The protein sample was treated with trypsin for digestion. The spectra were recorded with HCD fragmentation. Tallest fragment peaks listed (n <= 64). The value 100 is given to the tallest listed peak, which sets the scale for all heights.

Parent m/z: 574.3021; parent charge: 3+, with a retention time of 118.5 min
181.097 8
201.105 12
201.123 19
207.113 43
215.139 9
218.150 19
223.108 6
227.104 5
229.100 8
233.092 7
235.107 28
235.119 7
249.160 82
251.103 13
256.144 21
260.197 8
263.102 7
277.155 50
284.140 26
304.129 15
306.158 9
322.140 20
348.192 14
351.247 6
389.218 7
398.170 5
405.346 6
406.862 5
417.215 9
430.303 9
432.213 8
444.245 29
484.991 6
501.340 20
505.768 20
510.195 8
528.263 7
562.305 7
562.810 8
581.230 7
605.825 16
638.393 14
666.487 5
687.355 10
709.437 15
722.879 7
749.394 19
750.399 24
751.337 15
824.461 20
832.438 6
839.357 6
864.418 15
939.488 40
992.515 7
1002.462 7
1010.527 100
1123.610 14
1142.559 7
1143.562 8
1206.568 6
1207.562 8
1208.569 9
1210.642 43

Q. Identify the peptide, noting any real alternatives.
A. IYAYSIADDAHAGLLK, confident

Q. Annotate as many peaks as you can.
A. 201.123 (int(SI)), 207.113 (int(YA-CO)), 223.108 (int(YS-CO)), 233.092 (int(YS-H2O)), 235.107 (int(YA)), 249.160 (a2+), 251.103 (int(YS)), 260.197 (y2+), 277.155 (b2+), 304.129 (int(AYS-H2O)), 322.140 (int(AYS)), 348.192 (b3+), 398.170 (int(YAY)), 430.303 (y4+), 501.340 (y5+), 505.768 (y10++), 562.305 (y11++), 562.810 (y11++ M+1), 605.825 (y12++), 638.393 (y6+), 687.355 (y13++), 709.437 (y7+), 722.879 (y14++), 824.461 (y8+), 939.488 (y9+), 992.515 (y10-H2O+), 1010.527 (y10+), 1123.610 (y11+), 1210.642 (y12+)

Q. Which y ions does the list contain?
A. y2, y4, y5, y6, y7, y8, y9, y10, y11, y12, y13 and y14.